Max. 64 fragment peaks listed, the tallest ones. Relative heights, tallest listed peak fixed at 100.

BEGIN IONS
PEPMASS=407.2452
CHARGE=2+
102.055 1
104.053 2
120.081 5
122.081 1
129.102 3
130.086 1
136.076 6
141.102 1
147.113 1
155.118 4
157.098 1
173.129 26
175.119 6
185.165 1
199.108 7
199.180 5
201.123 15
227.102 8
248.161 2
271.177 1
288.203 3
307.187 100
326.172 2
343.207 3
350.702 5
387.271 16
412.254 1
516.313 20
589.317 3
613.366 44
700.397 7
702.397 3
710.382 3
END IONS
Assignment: LSPEVLR (prob. 99%)
Modifications: none
Theoretical neutral mass: 812.4756 Da
Mass error: +0.3 ppm
Cleavages seen: 6 of 6
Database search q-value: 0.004
Termini: one end was not made by the enzyme
Order not fixed by the main ion series: none
Peak annotations: 307.19: y5++ | 613.37: y5 | 173.13: a2 | 516.31: y4 | 387.27: y3 | 201.12: b2 | 227.10: int(PE) | 199.11: int(PE-CO) | 700.40: y6 | 175.12: y1 | 350.70: y6++ | 288.20: y2 | 326.17: int(PEV) | 102.06: imm(E) | 271.18: y2-NH3

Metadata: Sampled organism(s): Mus musculus. Experimental condition: material: brain. Protein cleavage by trypsin. Spectra from Q Exactive.